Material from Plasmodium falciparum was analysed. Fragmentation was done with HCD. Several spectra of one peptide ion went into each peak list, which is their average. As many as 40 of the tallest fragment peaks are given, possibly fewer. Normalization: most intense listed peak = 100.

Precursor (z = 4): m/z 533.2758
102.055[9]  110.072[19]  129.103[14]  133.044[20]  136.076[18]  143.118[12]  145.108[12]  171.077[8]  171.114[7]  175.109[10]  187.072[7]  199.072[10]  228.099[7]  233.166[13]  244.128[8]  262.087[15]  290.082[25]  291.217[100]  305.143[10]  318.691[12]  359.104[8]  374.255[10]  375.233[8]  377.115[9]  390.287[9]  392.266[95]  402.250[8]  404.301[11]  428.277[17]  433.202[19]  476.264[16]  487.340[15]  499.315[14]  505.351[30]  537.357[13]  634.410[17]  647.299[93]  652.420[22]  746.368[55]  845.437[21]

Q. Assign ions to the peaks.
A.
291.217 y1
392.266 y2
647.299 b4
746.368 b5
505.351 y3
290.082 int C(+57.02)E
652.420 y4
845.437 b6
133.044 immonium C(cam)
433.202 b2
634.410 y4-H2O
262.087 int C(+57.02)E-CO
487.340 y3-H2O
145.108 intact tag
374.255 y2-H2O
305.143 b1
377.115 int C(+57.02)ES
102.055 immonium E
359.104 int C(+57.02)ES-H2O

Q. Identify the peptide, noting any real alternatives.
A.
1) (+144.10)-C(+57.02)QVDVVC(+57.02)ESTGVFLTK(+144.10)	99%

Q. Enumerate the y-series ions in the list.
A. y1, y2, y3 and y4.